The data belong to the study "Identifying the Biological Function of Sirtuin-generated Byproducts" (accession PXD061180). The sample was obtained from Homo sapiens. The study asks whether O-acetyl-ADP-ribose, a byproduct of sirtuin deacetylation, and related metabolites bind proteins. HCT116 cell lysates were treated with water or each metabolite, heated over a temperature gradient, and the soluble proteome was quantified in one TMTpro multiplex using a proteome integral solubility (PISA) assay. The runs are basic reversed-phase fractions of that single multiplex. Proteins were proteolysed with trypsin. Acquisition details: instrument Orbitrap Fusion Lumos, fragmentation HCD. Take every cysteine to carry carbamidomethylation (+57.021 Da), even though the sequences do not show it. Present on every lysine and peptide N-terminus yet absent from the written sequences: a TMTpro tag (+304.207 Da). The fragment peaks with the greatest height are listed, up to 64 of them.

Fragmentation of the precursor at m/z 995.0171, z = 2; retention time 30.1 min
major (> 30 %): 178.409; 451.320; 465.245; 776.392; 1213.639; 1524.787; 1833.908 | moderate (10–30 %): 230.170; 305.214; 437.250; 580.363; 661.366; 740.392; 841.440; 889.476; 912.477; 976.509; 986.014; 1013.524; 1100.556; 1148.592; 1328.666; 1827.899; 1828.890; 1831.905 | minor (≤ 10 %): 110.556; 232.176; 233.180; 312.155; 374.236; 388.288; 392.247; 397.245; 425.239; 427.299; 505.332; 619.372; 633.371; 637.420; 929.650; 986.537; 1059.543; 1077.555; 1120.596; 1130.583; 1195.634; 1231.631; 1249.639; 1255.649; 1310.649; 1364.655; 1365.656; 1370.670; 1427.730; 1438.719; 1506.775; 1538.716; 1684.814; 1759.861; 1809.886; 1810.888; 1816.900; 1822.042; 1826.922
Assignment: CPVDLSTATCEK
Assignment confidence: very strong
Chemical formula: C71[13C]14H143N17[15N]4O28S2
Monoisotopic mass: 1988.0204 Da
Matched intensity: 64%
Cleavages seen: 11 of 11
Organism: Homo sapiens
Measured neutral mass: 1988.020 Da
Stretches of unproven order: none
What each peak is:
- intact tag, 305.214
- internal PVD, 312.155
- internal PVDL, 425.239
- a1, 437.250
- y1, 451.320
- b1, 465.245
- y2, 580.363
- a3, 633.371
- b3, 661.366
- y3, 740.392
- b4, 776.392
- y4, 841.440
- b5, 889.476
- y5, 912.477
- b6, 976.509
- p-H2O++, 986.014
- y6, 1013.524
- b7-H2O, 1059.543
- b7, 1077.555
- y7, 1100.556
- a8, 1120.596
- b8-H2O, 1130.583
- b8, 1148.592
- y8-H2O, 1195.634
- y8, 1213.639
- b9-H2O, 1231.631
- b9, 1249.639
- y9-H2O, 1310.649
- y9, 1328.666
- y10, 1427.730
- y11-H2O, 1506.775
- y11, 1524.787
- b11, 1538.716